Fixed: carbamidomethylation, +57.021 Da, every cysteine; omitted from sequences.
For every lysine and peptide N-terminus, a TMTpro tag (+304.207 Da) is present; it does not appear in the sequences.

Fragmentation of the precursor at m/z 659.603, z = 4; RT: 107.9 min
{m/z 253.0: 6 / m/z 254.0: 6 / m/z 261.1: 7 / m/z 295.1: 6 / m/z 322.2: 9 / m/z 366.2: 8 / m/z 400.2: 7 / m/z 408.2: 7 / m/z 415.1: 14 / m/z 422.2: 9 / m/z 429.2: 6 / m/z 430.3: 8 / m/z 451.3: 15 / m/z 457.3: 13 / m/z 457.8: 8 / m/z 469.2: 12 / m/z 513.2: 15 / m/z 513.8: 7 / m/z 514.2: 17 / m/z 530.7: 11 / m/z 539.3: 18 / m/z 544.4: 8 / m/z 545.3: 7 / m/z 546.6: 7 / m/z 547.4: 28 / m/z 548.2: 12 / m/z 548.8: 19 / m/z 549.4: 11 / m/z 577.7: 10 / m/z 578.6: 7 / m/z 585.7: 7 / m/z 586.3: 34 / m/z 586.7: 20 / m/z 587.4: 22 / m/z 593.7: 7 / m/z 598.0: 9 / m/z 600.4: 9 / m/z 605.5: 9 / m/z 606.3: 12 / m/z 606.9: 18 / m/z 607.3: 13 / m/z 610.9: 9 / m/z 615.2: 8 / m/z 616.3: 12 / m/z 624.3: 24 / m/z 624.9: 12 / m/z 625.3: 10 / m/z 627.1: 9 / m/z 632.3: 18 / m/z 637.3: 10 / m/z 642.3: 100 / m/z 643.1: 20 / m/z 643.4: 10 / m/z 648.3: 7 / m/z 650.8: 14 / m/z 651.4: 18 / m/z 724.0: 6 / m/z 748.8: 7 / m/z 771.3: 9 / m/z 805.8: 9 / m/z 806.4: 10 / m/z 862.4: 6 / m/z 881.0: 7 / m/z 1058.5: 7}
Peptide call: APLLDVLNAEAEPSAEELFFR (confidence 0.90)
Modifications: only the fixed ones
Calculated mass: 2634.3866 Da
Share of listed intensity explained: 10%
From protein: Uncharacterized protein (KY5_4965, A0A291QEV2)
Residues: 138-158
Species: Streptomyces formicae
Measured neutral mass: 2634.383 Da
Assignments: 586.3 -> b3, 451.3 -> y3-H2O, 469.2 -> y3, 805.8 -> y14²⁺, 322.2 -> y2, 648.3 -> y11²⁺

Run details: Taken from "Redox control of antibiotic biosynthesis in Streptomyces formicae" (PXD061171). The sample originates from Streptomyces formicae. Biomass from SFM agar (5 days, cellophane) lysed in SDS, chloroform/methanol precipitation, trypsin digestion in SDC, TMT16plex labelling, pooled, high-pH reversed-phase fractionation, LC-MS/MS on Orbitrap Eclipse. Sample details: material: whole-cell biomass; medium: SFM agar; time: 5 days growth. Proteolysis was carried out with trypsin. Mass spectrometer Orbitrap Eclipse, fragmentation CID. Fragments were measured at unit resolution, so match them within 0.5 m/z.